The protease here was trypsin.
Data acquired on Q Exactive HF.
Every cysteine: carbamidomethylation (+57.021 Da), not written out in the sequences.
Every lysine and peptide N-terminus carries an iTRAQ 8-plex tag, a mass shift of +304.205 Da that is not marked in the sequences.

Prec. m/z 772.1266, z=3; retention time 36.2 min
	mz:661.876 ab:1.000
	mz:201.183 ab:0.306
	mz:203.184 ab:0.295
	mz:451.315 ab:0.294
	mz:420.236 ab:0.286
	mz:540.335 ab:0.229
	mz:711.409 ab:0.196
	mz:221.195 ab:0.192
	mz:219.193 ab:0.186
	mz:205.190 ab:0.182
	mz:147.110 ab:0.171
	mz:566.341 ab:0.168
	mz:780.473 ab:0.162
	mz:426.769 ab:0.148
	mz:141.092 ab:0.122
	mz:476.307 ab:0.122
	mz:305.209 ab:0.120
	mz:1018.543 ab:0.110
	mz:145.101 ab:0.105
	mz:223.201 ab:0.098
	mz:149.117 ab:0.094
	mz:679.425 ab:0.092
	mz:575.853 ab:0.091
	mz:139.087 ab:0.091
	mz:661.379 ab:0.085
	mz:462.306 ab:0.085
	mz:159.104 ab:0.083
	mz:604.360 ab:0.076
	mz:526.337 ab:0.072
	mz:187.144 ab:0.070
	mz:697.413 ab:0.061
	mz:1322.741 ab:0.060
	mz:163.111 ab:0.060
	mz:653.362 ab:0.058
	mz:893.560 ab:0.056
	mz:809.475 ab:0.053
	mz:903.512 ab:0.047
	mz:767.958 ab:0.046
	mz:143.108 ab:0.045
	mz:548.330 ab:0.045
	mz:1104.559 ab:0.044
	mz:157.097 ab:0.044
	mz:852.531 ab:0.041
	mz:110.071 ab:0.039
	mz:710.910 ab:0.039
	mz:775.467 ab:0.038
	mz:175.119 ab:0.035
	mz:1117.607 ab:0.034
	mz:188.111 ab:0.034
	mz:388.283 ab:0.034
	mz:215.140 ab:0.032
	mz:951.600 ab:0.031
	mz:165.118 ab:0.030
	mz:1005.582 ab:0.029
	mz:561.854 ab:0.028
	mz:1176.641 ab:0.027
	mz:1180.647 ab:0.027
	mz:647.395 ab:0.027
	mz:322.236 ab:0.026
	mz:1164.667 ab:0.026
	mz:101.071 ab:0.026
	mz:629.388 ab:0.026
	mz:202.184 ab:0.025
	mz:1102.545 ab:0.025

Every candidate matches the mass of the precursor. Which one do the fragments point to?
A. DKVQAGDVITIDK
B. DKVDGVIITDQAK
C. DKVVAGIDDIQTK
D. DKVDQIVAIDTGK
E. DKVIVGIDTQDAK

Option A. Matched b and y ions by option: 18 for A, 7 for B, 6 for C, 6 for D and 7 for E.

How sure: 99%
Fragment ions:
| m/z | ion |
|---|---|
| 451.315 | y1 |
| 566.341 | y2 |
| 679.425 | y3 |
| 780.473 | y4 |
| 893.560 | y5 |
| 1164.667 | y8 |
| 420.236 | b1 |
| 852.531 | b2 |
| 426.769 | b2²⁺ |
| 951.600 | b3 |
| 476.307 | b3²⁺ |
| 540.335 | b4²⁺ |
| 575.853 | b5²⁺ |
| 604.360 | b6²⁺ |
| 1322.741 | b7 |
| 661.876 | b7²⁺ |
| 711.409 | b8²⁺ |
| 767.958 | b9²⁺ |
| 548.330 | y2-H2O |
| 653.362 | b7-NH3²⁺ |
| 809.475 | b10-H2O²⁺ |
| 187.144 | IT-CO internal |
| 215.140 | IT internal |
| 101.071 | imm Q |
| 305.209 | cleaved tag |